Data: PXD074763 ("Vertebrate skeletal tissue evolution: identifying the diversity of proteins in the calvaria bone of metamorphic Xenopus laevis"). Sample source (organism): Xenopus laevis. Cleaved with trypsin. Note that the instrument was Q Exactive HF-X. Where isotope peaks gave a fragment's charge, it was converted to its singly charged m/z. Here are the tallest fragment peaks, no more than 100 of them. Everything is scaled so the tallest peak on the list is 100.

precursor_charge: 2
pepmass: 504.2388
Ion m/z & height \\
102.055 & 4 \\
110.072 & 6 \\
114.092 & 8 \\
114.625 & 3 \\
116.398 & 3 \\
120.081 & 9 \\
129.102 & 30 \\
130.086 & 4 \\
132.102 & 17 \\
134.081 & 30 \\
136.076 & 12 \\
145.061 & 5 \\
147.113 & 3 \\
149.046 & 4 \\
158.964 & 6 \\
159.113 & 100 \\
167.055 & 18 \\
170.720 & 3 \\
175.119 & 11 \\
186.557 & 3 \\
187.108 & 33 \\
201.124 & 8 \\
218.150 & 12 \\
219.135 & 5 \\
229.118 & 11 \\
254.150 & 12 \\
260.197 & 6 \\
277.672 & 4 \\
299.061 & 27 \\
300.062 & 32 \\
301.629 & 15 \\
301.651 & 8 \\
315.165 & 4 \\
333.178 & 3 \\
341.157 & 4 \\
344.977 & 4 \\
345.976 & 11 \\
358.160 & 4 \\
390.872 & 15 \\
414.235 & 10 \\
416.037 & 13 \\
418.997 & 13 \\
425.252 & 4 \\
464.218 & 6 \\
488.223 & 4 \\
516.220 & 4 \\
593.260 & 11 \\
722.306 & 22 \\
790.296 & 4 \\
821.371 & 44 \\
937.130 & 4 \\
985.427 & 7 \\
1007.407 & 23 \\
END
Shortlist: {"SVVEEMDAK": 0.99}
Mods: none | Monoisotopic mass: 1006.4641 Da | Precursor error: -1.1 ppm | Backbone bonds with an ion: 7 of 8 | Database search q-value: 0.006 | Observed mass: 1006.463 Da
Labelled peaks: 102.055 is imm(E); 129.102 is y1-H2O+; 130.086 is y1-NH3+; 147.113 is y1+; 159.113 is a2+; 187.108 is b2+; 201.124 is y2-NH3+; 218.150 is y2+; 315.165 is y3-H2O+; 333.178 is y3+; 358.160 is int(VEE); 464.218 is y4+; 593.260 is y5+; 722.306 is y6+; 821.371 is y7+